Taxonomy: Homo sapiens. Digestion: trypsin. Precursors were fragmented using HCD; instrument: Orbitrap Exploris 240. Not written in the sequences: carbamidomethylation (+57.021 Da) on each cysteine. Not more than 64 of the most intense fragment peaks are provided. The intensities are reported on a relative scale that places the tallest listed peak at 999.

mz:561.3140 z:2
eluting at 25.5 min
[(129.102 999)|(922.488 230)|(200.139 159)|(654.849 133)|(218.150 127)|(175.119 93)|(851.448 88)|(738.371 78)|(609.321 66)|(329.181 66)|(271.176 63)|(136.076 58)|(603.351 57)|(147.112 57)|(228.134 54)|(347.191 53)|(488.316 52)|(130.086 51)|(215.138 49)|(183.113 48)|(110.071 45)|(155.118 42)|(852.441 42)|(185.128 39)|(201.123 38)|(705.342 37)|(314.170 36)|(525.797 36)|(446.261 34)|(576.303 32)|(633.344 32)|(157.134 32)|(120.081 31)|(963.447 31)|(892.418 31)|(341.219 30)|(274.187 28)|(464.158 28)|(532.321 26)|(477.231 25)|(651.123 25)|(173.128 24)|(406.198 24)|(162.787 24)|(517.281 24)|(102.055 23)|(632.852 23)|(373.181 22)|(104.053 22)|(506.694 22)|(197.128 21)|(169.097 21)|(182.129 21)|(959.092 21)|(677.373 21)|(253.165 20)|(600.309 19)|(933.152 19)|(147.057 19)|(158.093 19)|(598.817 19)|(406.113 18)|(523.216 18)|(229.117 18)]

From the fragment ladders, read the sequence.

Precursor m/z = 561.3140, charge = 2+, neutral mass = 1120.613 Da.

From a start of water plus a proton (19.018), the y ions read from the C-terminal end:
y1 147.112: +128.094 = K
y2 218.150: +71.038 = A
y3 347.191: +129.041 = E
y4 446.261: +99.070 = V
y5 609.321: +163.060 = Y
y6 738.371: +129.050 = E
y7 851.448: +113.077 = L/I
y8 922.488: +71.040 = A
From the last y ion to the whole peptide (MH+): 199.13 = perhaps A + K (order unknown)

b ladder (N-terminus first), start = proton (1.007):
b2 200.139: +199.132 = perhaps A + K (order unknown)
b3 271.176: +71.037 = A

So far the sequence reads [199.132]ALEYVEAK, with masses in place of the unread parts. Each L may be isoleucine.

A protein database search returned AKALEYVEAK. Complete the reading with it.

199.132: AK, 199.132 by calculation
Total: 1120.613 Da calculated, 1120.613 Da from the precursor.

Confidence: firm
Assignments: 129.102 (y1-H2O), 922.488 (y8), 200.139 (b2), 218.150 (y2), 851.448 (y7), 738.371 (y6), 609.321 (y5), 329.181 (y3-H2O), 271.176 (b3), 136.076 (imm. Y), 147.112 (y1), 347.191 (y3), 130.086 (y1-NH3), 183.113 (b2-NH3), 201.123 (y2-NH3), 314.170 (internal ALE), 525.797 (y9++), 446.261 (y4), 477.231 (internal ALEY), 406.198 (internal LEY), 517.281 (y9-NH3++), 102.055 (imm. E), 182.129 (b2-H2O), 253.165 (b3-H2O)